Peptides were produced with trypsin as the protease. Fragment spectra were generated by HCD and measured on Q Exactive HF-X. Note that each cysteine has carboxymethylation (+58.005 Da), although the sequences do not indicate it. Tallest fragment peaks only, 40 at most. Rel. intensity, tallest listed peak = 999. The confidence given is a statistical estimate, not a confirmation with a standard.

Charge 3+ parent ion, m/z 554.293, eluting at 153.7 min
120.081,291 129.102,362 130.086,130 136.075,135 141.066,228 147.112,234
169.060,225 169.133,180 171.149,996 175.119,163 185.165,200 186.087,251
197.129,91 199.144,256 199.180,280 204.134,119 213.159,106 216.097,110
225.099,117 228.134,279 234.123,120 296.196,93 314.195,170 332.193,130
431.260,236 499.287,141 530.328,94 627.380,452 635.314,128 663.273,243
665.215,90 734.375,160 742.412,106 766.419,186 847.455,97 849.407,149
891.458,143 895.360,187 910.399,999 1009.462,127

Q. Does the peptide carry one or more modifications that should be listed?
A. No modifications to list.

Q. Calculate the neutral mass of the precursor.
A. M = (m/z − 1.00728) × 3 = 1659.857 Da.

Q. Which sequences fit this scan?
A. {"ANPSHLEAVDPVVQGK": "99%"}

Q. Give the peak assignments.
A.
129.102  y1-H2O
130.086  y1-NH3
147.112  y1
169.060  b2-NH3
186.087  b2
204.134  y2
296.196  internal PVV
314.195  y6²⁺
332.193  y3
431.260  y4
530.328  y5
627.380  y6
635.314  internal PSHLEA
742.412  y7

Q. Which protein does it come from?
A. 2-oxoglutarate dehydrogenase-like, mitochondrial (OGDHL, U3FC39, Callithrix jacchus), residues 359 to 374 (shared; other genes: 1).

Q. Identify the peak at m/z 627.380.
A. Ion y6 is the peak at m/z 627.380: the last 6 residues (PVVQGK), charge 1+.